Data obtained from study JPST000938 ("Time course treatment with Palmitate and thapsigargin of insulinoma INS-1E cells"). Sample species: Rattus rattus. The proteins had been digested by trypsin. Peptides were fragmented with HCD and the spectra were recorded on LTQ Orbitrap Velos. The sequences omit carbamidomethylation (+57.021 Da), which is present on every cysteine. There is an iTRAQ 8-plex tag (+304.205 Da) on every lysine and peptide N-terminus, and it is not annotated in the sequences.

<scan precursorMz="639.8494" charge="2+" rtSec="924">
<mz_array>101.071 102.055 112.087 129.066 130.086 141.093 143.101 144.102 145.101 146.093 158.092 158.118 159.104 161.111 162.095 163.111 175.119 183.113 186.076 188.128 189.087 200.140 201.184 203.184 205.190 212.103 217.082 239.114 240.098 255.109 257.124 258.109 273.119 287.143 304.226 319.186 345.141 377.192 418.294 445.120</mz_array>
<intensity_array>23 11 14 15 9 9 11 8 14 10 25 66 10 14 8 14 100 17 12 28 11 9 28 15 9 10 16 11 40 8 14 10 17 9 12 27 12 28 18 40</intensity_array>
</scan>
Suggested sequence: LSEQQVDR [good]
Molecular formula: C46[13C]7H91N16[15N]O19; Precursor mass error: -3.1 ppm; Share of listed intensity explained: 29%; Cleavages seen: 2 of 7; Protein: Caspase recruitment domain-containing protein 19 (Card19, A0A0G2K7J6); Observed mass: 1277.684 Da; Residues the ladder does not order: S2-D7
Assigned peaks: 175.119 [y(1) +R], 418.294 [b(1) +L], 158.092 [y(1)-NH3], 273.119 [y(2)-NH3], 345.141 [int(SEQ)], 101.071 [Q immonium], 102.055 [E immonium], 112.087 [R-NH3 immonium]